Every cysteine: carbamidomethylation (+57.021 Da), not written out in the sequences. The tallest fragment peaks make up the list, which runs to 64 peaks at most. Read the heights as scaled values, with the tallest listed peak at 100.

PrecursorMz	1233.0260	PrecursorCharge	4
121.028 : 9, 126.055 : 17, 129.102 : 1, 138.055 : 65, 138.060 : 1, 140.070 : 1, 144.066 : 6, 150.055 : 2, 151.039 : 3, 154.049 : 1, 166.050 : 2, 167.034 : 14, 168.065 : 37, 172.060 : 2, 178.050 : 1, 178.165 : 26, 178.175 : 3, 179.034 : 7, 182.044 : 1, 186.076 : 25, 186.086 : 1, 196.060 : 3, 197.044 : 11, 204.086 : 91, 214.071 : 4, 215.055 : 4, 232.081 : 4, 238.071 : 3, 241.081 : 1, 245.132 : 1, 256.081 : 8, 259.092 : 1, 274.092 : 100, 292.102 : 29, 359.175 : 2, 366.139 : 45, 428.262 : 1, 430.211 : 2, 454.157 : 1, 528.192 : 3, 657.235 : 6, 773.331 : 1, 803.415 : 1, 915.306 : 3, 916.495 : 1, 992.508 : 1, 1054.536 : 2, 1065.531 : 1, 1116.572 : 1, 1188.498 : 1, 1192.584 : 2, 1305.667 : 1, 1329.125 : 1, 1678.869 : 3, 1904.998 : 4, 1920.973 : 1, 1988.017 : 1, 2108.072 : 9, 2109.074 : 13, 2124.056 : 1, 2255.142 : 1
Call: LMNAPLYLAEWQN(HexNAc5Hex7NeuAc3)ITK picked at isotope +1
Confidence in the match: probable
Other candidates: nothing close
Theoretical neutral mass: 4927.0395 Da
Bonds covered: 6 of 15
From protein: Amino acid transporter heavy chain SLC3A2 (Slc3a2, P10852)
Observed mass: 4928.075 Da (M+1 peak)
Residues whose order the peaks leave open: L1-M2, P5-Y7, A9-E10, W11-K16
Explained peaks: 129.102 = y1-H2O, 138.055 = HexNAc fragment oxonium, 144.066 = HexNAc fragment oxonium, 168.065 = HexNAc-2H2O oxonium, 186.076 = HexNAc-H2O oxonium, 186.086 = int. NA, 204.086 = HexNAc oxonium, 245.132 = b2, 274.092 = NeuAc-H2O oxonium, 292.102 = NeuAc oxonium, 359.175 = b3, 366.139 = HexHexNAc oxonium, 430.211 = b4, 528.192 = Hex2HexNAc oxonium, 657.235 = HexHexNAcNeuAc oxonium, 803.415 = b7, 916.495 = b8, 1054.536 = Y1++, 1116.572 = b10, 1904.998 = Y0, 2108.072 = Y1, 2109.074 = Y1 13C

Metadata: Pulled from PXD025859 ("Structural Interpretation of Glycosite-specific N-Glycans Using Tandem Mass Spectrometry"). The study develops StrucGP, an algorithm for interpreting site-specific N-glycan structures on intact glycopeptides from tandem mass spectra. Intact glycopeptides from mouse brain, Drosophila cells and a mixture of four standard glycoproteins were analysed, using different combinations of desalting and enrichment columns and exoglycosidase digestions (sialidase, fucosidase, hexosaminidase, galactosidase) to validate the structure assignments. Sample conditions: organism: Mus musculus; material: brain; treatment: untreated; extract: C18 desalting, MAX then HILIC glycopeptide enrichment. Proteolytic enzyme: trypsin. The mass spectrometer used was Orbitrap Fusion Lumos, with HCD as the fragmentation method.